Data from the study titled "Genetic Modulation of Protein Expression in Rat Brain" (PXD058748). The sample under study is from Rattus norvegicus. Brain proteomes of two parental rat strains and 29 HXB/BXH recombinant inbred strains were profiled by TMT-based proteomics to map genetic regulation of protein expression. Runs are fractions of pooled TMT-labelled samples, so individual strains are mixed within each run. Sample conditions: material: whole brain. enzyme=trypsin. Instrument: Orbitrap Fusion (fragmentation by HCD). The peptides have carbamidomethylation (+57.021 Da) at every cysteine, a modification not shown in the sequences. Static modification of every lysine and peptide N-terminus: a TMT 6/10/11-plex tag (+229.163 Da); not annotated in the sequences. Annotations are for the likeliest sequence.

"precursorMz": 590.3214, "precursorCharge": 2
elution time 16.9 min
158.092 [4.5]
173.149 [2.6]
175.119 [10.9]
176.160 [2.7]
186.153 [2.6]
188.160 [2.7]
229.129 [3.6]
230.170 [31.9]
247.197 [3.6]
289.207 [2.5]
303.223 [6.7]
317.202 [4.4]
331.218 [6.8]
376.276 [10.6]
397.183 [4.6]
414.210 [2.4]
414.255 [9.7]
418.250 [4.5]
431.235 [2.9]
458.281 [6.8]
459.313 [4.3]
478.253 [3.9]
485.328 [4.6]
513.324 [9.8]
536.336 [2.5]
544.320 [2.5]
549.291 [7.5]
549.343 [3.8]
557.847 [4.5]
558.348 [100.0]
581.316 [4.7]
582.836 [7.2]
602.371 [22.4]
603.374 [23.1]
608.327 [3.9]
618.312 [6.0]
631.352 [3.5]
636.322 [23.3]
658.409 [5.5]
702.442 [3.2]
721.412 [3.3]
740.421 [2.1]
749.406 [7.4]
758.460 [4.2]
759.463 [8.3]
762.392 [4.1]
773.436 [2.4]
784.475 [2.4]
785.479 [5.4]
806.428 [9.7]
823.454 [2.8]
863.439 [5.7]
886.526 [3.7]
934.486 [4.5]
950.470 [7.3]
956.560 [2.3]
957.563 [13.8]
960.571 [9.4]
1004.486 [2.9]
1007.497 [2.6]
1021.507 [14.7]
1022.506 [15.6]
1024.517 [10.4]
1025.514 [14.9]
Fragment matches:
* 175.119 = y1 +R
* 431.235 = y4 +GQA
* 544.320 = y5 +I
* 631.352 = y6 +S
* 762.392 = y7 +M
* 863.439 = y8 +T
* 317.202 = b1 +S
* 418.250 = b2 +T
* 549.291 = b3 +M
* 636.322 = b4 +S
* 749.406 = b5 +I
* 806.428 = b6 +G
* 934.486 = b7 +Q
* 158.092 = y1-NH3
* 229.129 = y2-NH3
* 414.210 = y4-NH3
* 618.312 = b4-H2O
* 289.207 = a1
* 608.327 = a4
* 721.412 = a5
* 581.316 = precursor-H2O++
* 230.170 = cleaved tag
Potential peptides:
- STMSIGQAR | 99%
Modifications: only the fixed ones | Explained intensity: 29% | Cleavages seen: 8 of 8 | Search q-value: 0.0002 | Residues the ladder does not order: none